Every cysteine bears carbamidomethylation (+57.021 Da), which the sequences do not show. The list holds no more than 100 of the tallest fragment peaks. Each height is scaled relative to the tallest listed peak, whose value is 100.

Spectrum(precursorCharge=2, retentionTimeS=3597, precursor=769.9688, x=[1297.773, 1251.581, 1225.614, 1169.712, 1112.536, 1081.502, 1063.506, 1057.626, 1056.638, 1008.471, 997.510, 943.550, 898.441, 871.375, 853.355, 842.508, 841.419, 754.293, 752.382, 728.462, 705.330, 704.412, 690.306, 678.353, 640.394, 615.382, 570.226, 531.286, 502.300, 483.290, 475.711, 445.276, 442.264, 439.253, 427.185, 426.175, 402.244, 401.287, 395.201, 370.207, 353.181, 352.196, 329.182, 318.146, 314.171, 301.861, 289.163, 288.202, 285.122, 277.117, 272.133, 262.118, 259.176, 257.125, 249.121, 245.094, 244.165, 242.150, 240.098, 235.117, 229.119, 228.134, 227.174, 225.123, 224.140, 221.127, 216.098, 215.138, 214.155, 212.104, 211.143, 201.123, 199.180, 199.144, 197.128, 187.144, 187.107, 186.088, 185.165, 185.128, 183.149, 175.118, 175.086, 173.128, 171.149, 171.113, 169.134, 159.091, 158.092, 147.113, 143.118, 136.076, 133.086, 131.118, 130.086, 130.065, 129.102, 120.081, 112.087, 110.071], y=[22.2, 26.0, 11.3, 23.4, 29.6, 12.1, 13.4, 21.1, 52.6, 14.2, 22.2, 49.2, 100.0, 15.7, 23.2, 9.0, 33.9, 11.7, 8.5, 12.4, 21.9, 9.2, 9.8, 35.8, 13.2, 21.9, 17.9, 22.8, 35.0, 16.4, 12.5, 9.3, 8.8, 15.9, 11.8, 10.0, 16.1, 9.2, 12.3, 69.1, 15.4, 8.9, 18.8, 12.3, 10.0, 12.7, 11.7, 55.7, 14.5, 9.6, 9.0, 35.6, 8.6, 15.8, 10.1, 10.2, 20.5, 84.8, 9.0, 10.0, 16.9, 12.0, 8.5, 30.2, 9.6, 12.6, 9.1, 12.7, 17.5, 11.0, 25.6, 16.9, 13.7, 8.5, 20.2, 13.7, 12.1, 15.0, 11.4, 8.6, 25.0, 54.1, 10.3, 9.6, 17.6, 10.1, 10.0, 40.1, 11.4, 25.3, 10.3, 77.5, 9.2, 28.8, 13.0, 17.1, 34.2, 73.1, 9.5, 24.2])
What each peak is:
- y1, 147.11
- y4, 445.28
- y5, 502.30
- y6, 615.38
- y7, 728.46
- y8, 842.51
- y9, 943.55
- y10, 1056.64
- y11, 1169.71
- y12, 1297.77
- b2, 242.15
- b3, 370.21
- b4, 483.29
- y1-H2O, 129.10
- y1-NH3, 130.09
- y12-H2O^2+, 640.39
- y13-H2O^2+, 704.41
- b2-H2O, 224.14
- b2-NH3, 225.12
- b3-H2O, 352.20
- b3-NH3, 353.18
- a2, 214.16
- int ITN, 329.18
- int IITN, 442.26
Proposed sequence: LQQIITNLLGNAIK
Est. probability: 99%
Chemical formula: C69H123N19O20 | Precursor mass error: +2.5 ppm | Explained intensity: 29% | Bond coverage: 10 of 13 | Measured neutral mass: 1537.923 Da

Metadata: Digestion of the proteins employed trypsin. Instrument: Q Exactive; fragmentation: HCD.